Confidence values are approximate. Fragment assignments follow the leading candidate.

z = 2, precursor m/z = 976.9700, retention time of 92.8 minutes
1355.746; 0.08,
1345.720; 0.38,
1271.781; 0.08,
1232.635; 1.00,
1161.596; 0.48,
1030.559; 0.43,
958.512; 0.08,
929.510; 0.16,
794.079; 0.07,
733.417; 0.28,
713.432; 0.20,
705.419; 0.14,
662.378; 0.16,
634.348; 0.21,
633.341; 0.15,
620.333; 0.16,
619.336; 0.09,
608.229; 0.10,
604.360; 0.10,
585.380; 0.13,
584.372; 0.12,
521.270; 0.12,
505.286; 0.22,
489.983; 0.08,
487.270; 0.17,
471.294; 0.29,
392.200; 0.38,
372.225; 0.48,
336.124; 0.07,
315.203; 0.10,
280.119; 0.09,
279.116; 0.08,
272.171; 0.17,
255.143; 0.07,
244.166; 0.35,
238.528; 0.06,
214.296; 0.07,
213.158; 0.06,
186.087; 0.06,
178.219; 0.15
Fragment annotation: 186.087 -> internal GQ; 255.143 -> y2-NH3; 272.171 -> y2; 336.124 -> b3; 487.270 -> y4; 608.229 -> b6; 713.432 -> y6; 929.510 -> y8; 1030.559 -> y9; 1161.596 -> y10; 1232.635 -> y11; 1345.720 -> y12
Candidate peptides:
#1 YDGSGQIAMTTN(deam)LLSQPR: almost certain, 98%
PTMs: deamidation on N12; Calculated monoisotopic mass: 1951.9309 Da; Explained intensity: 43%; Cleavages seen: 9 of 17; Species: Homo sapiens; Measured neutral mass: 1951.925 Da

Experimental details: Species of origin: Homo sapiens. Sample conditions: material: retinal pigment epithelium, organelle-enriched fraction; clinical group: early AMD (Minnesota Grading System stage 2). The peptides result from digestion with trypsin. Note that the instrument was Orbitrap Fusion Lumos.